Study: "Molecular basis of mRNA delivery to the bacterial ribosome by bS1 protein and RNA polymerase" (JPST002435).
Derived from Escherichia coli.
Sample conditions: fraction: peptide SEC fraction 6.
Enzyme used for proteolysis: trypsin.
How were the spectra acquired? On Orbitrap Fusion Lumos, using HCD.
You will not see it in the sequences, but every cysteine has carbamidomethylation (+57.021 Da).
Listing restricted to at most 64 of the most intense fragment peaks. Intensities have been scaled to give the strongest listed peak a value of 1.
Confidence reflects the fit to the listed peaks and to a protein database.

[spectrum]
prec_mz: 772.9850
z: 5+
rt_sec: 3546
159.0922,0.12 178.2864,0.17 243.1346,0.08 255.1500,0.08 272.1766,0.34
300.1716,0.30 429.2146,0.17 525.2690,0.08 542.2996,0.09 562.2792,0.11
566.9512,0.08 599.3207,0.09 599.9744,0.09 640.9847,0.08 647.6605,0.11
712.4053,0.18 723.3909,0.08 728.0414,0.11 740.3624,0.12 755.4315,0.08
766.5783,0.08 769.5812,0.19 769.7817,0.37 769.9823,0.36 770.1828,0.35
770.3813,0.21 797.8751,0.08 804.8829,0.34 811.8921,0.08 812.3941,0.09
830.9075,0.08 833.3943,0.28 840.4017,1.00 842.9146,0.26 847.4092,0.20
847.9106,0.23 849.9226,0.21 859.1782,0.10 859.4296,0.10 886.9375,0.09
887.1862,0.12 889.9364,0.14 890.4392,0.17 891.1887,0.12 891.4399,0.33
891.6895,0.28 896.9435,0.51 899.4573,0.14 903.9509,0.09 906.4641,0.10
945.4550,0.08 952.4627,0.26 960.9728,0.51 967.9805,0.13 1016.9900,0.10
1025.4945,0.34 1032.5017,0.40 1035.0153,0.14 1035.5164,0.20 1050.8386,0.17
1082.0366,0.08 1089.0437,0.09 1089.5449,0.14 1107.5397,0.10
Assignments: -
Putative peptide: no confident match
Measured neutral mass: 3859.889 Da